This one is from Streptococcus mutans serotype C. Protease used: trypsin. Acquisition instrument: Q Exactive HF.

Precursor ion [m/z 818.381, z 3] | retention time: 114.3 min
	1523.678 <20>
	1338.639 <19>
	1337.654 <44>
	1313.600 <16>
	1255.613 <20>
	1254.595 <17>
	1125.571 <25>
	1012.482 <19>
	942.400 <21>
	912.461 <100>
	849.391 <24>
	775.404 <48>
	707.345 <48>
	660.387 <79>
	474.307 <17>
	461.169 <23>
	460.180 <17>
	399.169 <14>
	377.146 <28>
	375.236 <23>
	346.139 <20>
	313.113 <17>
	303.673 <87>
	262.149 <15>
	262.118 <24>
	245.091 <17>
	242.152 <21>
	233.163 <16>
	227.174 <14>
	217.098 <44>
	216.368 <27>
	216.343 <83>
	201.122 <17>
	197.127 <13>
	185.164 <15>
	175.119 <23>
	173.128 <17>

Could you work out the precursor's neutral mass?
2452.121 Da, where the mass equals 3 times (m/z − 1.00728).

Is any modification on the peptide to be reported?
Yes, this peptide has oxidation on M9.

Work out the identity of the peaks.
175.12 is y1 +R, 262.15 is y2 +S, 375.24 is y3 +I, 474.31 is y4 +V, 660.39 is y5 +W, 775.40 is y6 +D, 912.46 is y7 +H, 1125.57 is y9 +NV, 262.12 is b2 +FN, 377.15 is b3 +D, 1337.65 is y11-CH4SO, 245.09 is b2-NH3, 460.18 is b4-H2O, 461.17 is b4-NH3, 849.39 is b7-NH3, 1523.68 is b12-H2O, 173.13 is internal IS-CO, 201.12 is internal IS, 242.15 is internal LQ

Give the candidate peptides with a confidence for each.
FNDTFLQWM[Oxidation]ENVHDWVISR
Chance of being right: 0.99